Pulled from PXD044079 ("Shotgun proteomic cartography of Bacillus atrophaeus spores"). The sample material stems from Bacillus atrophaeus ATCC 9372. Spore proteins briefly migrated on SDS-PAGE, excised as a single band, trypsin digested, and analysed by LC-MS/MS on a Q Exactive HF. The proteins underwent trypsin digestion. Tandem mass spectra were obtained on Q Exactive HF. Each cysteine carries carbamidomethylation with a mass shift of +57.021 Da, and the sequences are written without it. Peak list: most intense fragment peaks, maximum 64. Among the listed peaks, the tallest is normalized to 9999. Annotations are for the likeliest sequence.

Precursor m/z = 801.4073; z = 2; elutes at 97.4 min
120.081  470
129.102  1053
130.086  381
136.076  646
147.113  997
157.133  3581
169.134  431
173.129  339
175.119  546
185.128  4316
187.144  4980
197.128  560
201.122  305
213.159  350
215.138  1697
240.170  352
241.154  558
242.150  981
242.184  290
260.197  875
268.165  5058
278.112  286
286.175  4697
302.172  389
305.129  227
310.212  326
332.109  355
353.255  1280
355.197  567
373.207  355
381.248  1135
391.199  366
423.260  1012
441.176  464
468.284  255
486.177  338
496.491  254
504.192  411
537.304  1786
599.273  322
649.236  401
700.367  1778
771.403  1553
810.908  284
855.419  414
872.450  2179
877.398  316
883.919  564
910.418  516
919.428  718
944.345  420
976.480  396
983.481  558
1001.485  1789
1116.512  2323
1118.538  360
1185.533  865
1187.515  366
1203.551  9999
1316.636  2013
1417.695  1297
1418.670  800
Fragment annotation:
y1-H2O 129.102
y1-NH3 130.086
immonium Y 136.076
y1 147.113
a2 157.133
internal IS-CO 173.129
b2 185.128
internal LT-CO 187.144
internal LT-H2O 197.128
internal IS 201.122
internal LT 215.138
y2-H2O 242.184
y2 260.197
b3-H2O 268.165
internal YN 278.112
b3 286.175
internal TIS 302.172
internal SDE 332.109
b4-H2O 381.248
internal NYL 391.199
y3 423.260
internal YNY 441.176
b5-H2O 468.284
y4 537.304
y5 700.367
y6 771.403
y7-NH3 855.419
y7 872.450
y8-H2O 983.481
y8 1001.485
y9 1116.512
y10-H2O 1185.533
y10 1203.551
y11 1316.636
y12 1417.695
Call: ALTISDETAYNYLK
Probability: 99%
PTMs: none | Formula: C72H112N16O25 | Monoisotopic mass: 1600.7985 Da | Intensity explained: 82% | Bonds covered: 12 of 13 | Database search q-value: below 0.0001 | Neutral mass: 1600.800 Da | Order taken from the database: A1-L2